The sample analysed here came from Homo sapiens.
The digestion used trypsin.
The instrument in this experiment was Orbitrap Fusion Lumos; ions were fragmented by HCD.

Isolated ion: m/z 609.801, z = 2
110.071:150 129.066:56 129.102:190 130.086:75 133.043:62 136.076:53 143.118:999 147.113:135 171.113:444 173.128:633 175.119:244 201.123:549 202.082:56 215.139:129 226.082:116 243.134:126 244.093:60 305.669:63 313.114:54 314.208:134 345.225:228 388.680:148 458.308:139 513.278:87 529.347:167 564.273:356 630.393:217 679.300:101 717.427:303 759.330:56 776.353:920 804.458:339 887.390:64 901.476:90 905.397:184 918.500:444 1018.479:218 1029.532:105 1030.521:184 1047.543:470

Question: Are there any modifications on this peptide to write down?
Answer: No, none.

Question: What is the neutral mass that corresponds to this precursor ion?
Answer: 1217.587 Da, which is the difference m/z − 1.00728 multiplied by 2.

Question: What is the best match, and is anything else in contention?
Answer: SILEPDTSNSR
Probability correct: 0.99

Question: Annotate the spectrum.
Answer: 776.35 = y7; 173.13 = a2; 201.12 = b2; 564.27 = y5; 175.12 = y1; 1018.48 = y9; 905.40 = y8; 388.68 = y7^2; 314.21 = b3; 679.30 = y6; 887.39 = y8-18; 759.33 = y7-17

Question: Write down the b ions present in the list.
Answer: b2 and b3.